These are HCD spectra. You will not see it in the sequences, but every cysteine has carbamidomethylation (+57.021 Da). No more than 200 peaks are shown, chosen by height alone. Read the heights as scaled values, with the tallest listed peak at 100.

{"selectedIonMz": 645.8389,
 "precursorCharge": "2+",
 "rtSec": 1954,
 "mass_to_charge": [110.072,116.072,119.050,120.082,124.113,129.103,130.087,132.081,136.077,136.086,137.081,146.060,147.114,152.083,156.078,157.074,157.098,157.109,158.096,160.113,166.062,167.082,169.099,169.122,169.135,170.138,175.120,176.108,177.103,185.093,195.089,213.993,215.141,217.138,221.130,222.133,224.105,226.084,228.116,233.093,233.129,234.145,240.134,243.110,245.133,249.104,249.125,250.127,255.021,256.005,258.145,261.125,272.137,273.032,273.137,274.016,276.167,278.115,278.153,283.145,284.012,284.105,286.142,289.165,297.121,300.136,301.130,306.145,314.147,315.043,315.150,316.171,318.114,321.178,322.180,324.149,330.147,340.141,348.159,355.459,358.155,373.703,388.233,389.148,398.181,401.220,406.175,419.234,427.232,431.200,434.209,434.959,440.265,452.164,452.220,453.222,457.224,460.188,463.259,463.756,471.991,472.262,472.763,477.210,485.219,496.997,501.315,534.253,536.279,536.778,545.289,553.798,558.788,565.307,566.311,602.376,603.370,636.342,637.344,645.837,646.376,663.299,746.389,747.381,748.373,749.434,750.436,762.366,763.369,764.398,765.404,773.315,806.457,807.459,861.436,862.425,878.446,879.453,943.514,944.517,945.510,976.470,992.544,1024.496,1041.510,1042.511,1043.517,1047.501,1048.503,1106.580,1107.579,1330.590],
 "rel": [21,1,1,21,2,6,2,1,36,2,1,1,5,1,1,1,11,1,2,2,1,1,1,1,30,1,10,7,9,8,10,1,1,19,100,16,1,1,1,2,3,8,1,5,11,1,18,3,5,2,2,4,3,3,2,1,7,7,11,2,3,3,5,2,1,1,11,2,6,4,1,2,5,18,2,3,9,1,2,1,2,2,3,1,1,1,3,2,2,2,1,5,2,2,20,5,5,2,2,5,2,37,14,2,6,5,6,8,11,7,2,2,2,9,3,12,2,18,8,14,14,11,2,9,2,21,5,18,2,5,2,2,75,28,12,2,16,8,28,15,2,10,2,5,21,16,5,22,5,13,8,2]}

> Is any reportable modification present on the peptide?
Negative.

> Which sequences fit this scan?
SPYHGFTIVNR
ID confidence: 0.99

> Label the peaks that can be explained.
* 806.457 = y7
* 472.262 = y8^2
* 136.077 = imm. Y
* 807.459 = y7+i
* 943.514 = y8
* 120.082 = imm. F
* 749.434 = y6
* 110.072 = imm. H
* 452.220 = b8^2
* 944.517 = y8+i
* 472.763 = y8^2+i
* 645.837 = parent^2
* 1106.580 = y9
* 157.098 = a2
* 175.120 = y1
* 330.147 = b3-H2O
* 1107.579 = y9+i
* 185.093 = b2
* 501.315 = y4
* 485.219 = b4
* 463.756 = y8-NH3^2
* 750.436 = y6+i
* 457.224 = a4
* 388.233 = y3
* 272.137 = y2-NH3
* 348.159 = b3
* 553.798 = y9^2
* 158.096 = y1-NH3
* 358.155 = int YHG
* 289.165 = y2
* 463.259 = y8-H2O^2
* 558.788 = b10^2
* 419.234 = int GFTI
* 306.145 = int GFT
* 545.289 = y9-NH3^2
* 157.109 = y1-H2O
* 167.082 = b2-H2O
* 137.081 = imm. Y+i

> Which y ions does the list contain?
y1, y2, y3, y4, y6, y7, y8 and y9.

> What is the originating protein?
mRNA-decapping enzyme 1A (DCP1A, Q9NPI6), residues 62 to 72.

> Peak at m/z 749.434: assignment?
m/z 749.434 is due to y6, that is, the last 6 residues (FTIVNR), charge 1+.